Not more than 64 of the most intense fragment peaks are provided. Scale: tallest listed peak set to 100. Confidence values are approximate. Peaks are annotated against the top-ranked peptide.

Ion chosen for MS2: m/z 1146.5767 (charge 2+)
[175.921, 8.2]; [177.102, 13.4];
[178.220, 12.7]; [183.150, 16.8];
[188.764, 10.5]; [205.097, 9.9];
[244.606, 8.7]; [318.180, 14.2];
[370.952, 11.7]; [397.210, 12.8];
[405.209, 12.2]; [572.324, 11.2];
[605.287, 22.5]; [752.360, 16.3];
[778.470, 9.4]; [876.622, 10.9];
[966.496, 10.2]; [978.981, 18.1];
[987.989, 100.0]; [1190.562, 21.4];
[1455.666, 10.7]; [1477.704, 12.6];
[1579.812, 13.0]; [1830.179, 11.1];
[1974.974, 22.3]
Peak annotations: b19++ = 987.989 | y6+ = 605.287 | b19+ = 1974.974 | y11+ = 1190.562 | b19-H2O++ = 978.981 | y7+ = 752.360 | b3+ = 318.180 | a2+ = 177.102 | int. PLGE = 397.210 | y14+ = 1477.704 | y4+ = 405.209 | y9+ = 966.496 | b2+ = 205.097
Candidate sequences:
* GFIPLGETSSLSHTLFAESGNK (confidence 90%)
PTMs: none | Precursor mass error: -2.0 ppm | Explained intensity: 68% | Bond coverage: 9 of 21 | Precursor neutral mass: 2291.139 Da | Cleavage: one end was not made by the enzyme | Order not shown by the fragments: G1-F2, P4-T8, S9-L11, S12-H13, T14-L15, A17-E18, G20-K22

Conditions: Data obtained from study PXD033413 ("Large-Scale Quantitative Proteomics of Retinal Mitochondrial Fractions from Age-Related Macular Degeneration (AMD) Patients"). The sample originates from Homo sapiens. Experimental condition: material: retinal pigment epithelium, organelle-enriched fraction; clinical group: early AMD (Minnesota Grading System stage 2). Digested with trypsin. The mass spectrometer was Orbitrap Fusion Lumos.